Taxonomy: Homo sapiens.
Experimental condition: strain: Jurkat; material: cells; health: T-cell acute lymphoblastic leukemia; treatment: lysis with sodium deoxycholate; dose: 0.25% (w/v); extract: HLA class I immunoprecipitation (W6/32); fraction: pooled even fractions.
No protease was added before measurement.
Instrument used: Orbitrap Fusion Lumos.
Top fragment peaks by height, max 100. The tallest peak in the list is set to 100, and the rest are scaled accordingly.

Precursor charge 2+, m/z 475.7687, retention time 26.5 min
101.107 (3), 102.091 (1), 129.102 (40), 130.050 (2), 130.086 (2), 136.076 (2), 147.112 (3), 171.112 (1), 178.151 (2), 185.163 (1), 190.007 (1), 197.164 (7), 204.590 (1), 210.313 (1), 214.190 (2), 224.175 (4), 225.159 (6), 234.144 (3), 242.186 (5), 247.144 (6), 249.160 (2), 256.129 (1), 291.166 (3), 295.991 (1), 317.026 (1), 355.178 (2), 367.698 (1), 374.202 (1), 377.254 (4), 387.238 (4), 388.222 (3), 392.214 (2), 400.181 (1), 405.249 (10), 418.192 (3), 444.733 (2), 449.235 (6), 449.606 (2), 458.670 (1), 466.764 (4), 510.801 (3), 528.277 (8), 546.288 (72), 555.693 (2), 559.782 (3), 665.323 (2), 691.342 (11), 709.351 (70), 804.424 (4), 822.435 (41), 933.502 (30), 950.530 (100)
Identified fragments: 147.11 [y1+ +K] | 234.14 [y2+ +S] | 291.17 [y3+ +G] | 392.21 [y4+ +T] | 449.24 [y5+ +G] | 546.29 [y6+ +P] | 709.35 [y7+ +Y] | 355.18 [y7++] | 822.44 [y8+ +L] | 242.19 [b2+ +KL] | 405.25 [b3+ +Y] | 804.42 [b8+] | 129.10 [y1-H2O+] | 130.09 [y1-NH3+] | 374.20 [y4-H2O+] | 528.28 [y6-H2O+] | 691.34 [y7-H2O+] | 224.18 [b2-H2O+] | 225.16 [b2-NH3+] | 387.24 [b3-H2O+] | 388.22 [b3-NH3+] | 101.11 [a1+] | 214.19 [a2+] | 377.25 [a3+] | 466.76 [precursor-H2O++] | 950.53 [precursor+] | 256.13 [internal-PGT] | 400.18 [internal-PGTGS] | 136.08 [Imm-Y]
Match: KLYPGTGSK 99%
Share of listed intensity explained: 85%
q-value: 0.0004
Protein's organism: Homo sapiens
Order not shown by the fragments: none